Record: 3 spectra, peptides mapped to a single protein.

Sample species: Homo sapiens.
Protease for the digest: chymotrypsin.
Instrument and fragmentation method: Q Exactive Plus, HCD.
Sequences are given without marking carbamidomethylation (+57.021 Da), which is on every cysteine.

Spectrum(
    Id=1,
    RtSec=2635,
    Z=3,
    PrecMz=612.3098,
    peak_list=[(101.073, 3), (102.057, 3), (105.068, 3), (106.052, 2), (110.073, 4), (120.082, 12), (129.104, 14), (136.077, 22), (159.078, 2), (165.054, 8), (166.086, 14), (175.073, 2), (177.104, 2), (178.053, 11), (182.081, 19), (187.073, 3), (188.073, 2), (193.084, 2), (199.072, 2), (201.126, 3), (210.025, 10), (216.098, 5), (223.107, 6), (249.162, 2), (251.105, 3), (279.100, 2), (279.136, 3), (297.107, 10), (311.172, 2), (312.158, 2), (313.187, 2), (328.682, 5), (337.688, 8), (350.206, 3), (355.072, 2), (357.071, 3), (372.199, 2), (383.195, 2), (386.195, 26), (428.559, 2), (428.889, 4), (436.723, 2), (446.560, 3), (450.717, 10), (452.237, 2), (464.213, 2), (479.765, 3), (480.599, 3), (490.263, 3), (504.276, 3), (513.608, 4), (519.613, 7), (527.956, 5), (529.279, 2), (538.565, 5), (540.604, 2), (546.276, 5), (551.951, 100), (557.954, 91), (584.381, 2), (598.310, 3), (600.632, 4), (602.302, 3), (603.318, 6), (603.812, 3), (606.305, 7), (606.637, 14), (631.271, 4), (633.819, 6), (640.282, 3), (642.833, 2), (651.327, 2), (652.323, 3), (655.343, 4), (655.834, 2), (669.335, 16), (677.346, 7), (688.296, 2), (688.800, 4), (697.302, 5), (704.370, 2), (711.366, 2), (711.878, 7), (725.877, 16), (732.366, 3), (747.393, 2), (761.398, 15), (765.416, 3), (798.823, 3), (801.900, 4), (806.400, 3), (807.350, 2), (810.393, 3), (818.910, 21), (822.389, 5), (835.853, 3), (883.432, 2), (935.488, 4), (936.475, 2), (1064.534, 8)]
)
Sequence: SQRQRDELNRAIADY
Est. probability: 99%
Other contenders: none
Peak labels: y1+ = 182.08, y2+ = 297.11, y8+ = 935.49, y9+ = 1064.53, y12++ = 732.37, b2+ = 216.10, b3+ = 372.20, b5++ = 328.68, b6++ = 386.20, b7++ = 450.72, y2-H2O+ = 279.10, y13-NH3++ = 801.90, b2-NH3+ = 199.07, b10-NH3++ = 633.82, b11-NH3++ = 669.34, b12-NH3++ = 725.88, b13-NH3++ = 761.40, b14-NH3++ = 818.91, prec-H2O+++ = 606.31, prec-NH3+++ = 606.64, immonium Y = 136.08

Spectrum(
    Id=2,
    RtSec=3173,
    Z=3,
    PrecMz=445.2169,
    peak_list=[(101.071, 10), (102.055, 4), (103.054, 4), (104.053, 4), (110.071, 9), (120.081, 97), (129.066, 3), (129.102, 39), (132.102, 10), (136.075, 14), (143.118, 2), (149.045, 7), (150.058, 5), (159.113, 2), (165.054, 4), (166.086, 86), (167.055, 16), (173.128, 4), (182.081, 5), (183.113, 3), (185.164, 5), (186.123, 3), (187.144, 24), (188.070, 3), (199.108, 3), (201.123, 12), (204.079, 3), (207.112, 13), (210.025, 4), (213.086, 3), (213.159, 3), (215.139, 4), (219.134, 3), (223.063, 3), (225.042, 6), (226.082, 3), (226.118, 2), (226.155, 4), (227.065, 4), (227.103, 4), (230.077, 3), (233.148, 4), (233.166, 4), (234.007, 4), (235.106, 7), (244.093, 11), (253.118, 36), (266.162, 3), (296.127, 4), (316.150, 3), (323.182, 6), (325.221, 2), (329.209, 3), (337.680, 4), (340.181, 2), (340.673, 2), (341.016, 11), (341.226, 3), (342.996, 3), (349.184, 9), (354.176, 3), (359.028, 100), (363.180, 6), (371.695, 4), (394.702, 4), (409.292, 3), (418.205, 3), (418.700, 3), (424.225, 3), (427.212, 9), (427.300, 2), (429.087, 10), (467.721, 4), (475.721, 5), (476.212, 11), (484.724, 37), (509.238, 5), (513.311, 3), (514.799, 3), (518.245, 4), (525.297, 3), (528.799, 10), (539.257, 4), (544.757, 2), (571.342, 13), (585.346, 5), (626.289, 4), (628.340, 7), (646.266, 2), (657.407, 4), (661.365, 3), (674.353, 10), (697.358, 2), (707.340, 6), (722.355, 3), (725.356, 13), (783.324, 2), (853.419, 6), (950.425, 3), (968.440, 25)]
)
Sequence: KGHTDSVQDISF
Est. probability: 99%
Other contenders: none
Peak labels: y1+ = 166.09, y2+ = 253.12, b2+ = 186.12, b3+ = 323.18, b4+ = 424.23, b5+ = 539.26, b6+ = 626.29, b7+ = 725.36, b7++ = 363.18, b8+ = 853.42, b8++ = 427.21, b9+ = 968.44, b9++ = 484.72, y2-H2O+ = 235.11, b7-H2O+ = 707.34, b7-H2O++ = 354.18, b8-H2O++ = 418.21, b8-NH3++ = 418.70, b9-H2O+ = 950.43, b9-H2O++ = 475.72, b9-NH3++ = 476.21, a7+ = 697.36, int IS-CO = 173.13, int IS-H2O = 183.11, int IS = 201.12, int QD = 244.09, int DIS = 316.15, immonium Q = 101.07, immonium H = 110.07, immonium F = 120.08

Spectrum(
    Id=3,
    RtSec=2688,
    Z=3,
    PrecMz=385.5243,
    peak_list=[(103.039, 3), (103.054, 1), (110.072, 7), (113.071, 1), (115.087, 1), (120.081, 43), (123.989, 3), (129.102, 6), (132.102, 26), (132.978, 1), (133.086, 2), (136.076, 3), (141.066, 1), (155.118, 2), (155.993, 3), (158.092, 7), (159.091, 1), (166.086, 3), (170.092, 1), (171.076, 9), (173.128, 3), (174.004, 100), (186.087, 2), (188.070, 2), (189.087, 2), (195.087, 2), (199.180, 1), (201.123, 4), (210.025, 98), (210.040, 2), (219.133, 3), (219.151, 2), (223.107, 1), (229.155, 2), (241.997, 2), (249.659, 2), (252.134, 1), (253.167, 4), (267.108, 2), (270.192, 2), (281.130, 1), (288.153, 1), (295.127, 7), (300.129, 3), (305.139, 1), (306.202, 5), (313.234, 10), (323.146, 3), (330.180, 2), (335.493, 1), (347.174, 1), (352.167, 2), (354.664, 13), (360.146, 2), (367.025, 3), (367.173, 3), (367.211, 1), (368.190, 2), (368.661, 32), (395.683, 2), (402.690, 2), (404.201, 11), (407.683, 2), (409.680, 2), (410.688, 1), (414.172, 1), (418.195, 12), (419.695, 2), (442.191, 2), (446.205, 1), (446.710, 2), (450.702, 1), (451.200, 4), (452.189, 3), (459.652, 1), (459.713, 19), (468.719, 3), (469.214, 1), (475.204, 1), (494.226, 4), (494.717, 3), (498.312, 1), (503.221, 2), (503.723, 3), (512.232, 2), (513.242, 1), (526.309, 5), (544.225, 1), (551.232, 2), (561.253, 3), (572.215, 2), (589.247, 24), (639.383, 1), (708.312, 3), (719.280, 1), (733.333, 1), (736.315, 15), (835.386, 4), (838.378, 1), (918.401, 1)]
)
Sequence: NAHEHFVTSL
Est. probability: 99%
Other contenders: none
Peak labels: y1+ = 132.10, y2+ = 219.13, b2+ = 186.09, b3+ = 323.15, b4+ = 452.19, b5+ = 589.25, b5++ = 295.13, b6+ = 736.32, b6++ = 368.66, b7+ = 835.39, b7++ = 418.20, b8++ = 468.72, b9++ = 512.23, y2-H2O+ = 201.12, b3-H2O+ = 305.14, b5-NH3+ = 572.22, b6-NH3++ = 360.15, b7-NH3++ = 409.68, b8-H2O++ = 459.71, b9-NH3++ = 503.72, a2+ = 158.09, a5+ = 561.25, int VTS = 288.15, int AHEH = 475.20, int EHFV = 513.24, int HEHF = 551.23, immonium H = 110.07, immonium F = 120.08

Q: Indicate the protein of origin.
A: Platelet-activating factor acetylhydrolase IB subunit beta (PAFAH1B1, P43034).

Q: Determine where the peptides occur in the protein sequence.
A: SQRQRDELNRAIADY (4-18), KGHTDSVQDISF (147-158), NAHEHFVTSL (377-386).

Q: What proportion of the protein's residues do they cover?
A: The peptides cover 37 of the 410 residues, i.e. 9%.